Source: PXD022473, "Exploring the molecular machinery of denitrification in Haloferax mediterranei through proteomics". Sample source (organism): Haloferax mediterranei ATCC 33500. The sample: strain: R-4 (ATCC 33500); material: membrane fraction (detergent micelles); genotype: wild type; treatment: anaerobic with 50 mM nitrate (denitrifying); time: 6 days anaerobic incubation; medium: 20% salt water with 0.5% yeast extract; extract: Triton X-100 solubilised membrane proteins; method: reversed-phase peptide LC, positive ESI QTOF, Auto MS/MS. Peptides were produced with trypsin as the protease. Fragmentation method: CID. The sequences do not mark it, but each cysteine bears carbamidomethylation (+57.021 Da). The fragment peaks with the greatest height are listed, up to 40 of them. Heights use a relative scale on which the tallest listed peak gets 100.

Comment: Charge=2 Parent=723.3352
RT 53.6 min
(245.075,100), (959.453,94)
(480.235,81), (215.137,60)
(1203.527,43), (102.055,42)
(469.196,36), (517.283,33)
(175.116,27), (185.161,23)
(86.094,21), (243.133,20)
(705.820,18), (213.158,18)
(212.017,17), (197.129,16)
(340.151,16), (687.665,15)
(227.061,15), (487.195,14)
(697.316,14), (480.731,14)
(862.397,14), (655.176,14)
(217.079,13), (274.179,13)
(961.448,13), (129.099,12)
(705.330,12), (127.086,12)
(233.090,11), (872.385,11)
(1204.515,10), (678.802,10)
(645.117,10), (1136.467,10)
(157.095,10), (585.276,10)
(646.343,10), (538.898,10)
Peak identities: y1 +R = 175.116 | y4 +WGV = 517.283 | y5 +E = 646.343 | y7 +TD = 862.397 | y8 +P = 959.453 | y8++ = 480.235 | y10 +DE = 1203.527 | b2 +EL = 243.133 | b4 +DE = 487.195 | b3-H2O = 340.151 | b4-H2O = 469.196 | a1 = 102.055 | a2 = 215.137 | int GV = 157.095 | int TD = 217.079 | int DE = 245.075 | immonium L/I = 86.094
Ranked matches:
* ELDEPTDEWGVR (99%)
PTMs: none
Elemental formula: C62H92N16O24
Share of listed intensity explained: 67%
Cleavages seen: 6 of 11
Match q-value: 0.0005
From protein: Phosphoesterase (hflC, I3R2N0)
Organism: Haloferax mediterranei
Stretches of unproven order: E1-L2, D3-E4, T6-D7, W9-V11